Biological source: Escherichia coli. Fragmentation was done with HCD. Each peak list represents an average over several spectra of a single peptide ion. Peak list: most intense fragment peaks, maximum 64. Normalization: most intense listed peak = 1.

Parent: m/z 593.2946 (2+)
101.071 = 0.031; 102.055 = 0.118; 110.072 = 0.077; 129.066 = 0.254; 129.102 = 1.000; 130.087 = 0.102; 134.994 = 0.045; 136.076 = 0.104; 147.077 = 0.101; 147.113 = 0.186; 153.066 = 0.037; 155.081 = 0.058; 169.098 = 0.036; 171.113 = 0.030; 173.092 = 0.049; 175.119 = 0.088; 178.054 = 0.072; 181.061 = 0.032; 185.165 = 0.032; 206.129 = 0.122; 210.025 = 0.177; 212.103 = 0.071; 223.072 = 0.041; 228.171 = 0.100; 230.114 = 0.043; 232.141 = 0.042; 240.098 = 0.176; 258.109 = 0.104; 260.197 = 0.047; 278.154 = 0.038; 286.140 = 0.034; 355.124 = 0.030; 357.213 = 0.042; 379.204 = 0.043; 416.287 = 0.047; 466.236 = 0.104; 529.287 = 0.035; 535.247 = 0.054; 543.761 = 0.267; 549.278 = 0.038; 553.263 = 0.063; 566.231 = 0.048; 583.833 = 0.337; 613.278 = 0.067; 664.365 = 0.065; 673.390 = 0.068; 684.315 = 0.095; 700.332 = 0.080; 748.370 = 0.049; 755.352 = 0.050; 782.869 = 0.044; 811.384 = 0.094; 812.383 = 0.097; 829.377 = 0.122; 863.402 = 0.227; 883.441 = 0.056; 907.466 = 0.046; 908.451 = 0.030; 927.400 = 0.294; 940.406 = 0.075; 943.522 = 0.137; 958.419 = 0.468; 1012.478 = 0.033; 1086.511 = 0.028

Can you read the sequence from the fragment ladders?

The precursor ion at m/z 593.2946 carries charge 2+, so its neutral mass is 1184.575 Da.

y ladder, starting at 19.018 for water plus a proton, read from the C-terminus:
y1 147.113: +128.095 = K
y2 278.154: +131.041 = M
y3 379.204: +101.050 = T
y4 466.236: +87.032 = S
y5 553.263: +87.027 = S
y6 700.332: +147.069 = F
y7 829.377: +129.045 = E
y8 958.419: +129.042 = E
y9 1086.511: +128.092 = K
From the end of the y ladder to the whole peptide (MH+): 99.07 = V

b series | from N-terminus | start H+ (1.007):
b2 228.171: +227.164 = a gap consistent with K + V
b3 357.213: +129.042 = E

Peptide: VKEEFSSTMK | calculated mass: 1184.575 Da.

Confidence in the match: 0.99
Peak annotations: 102.06 [Imm-E], 129.10 [y1-H2O], 130.09 [y1-NH3], 147.11 [y1], 228.17 [b2], 278.15 [y2], 357.21 [b3], 379.20 [y3], 466.24 [y4], 535.25 [y5-H2O], 543.76 [y9^2], 553.26 [y5], 700.33 [y6], 829.38 [y7], 940.41 [y8-H2O], 958.42 [y8], 1086.51 [y9]